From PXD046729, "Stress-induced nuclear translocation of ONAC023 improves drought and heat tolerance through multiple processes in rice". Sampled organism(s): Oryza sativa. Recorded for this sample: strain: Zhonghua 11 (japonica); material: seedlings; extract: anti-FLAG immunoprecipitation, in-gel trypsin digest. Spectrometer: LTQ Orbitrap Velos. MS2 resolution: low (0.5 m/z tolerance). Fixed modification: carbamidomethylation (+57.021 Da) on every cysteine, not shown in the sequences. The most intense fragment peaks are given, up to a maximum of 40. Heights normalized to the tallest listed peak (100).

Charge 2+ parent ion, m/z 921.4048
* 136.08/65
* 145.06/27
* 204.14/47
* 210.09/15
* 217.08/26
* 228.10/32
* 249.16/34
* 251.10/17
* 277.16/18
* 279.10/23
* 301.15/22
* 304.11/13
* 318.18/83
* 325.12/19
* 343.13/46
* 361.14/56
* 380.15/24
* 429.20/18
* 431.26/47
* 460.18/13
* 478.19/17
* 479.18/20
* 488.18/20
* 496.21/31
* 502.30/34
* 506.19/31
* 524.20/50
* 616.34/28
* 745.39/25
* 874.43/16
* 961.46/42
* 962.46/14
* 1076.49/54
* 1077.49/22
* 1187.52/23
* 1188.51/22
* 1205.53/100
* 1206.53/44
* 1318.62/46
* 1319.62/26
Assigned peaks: -
Peptide candidates: unidentified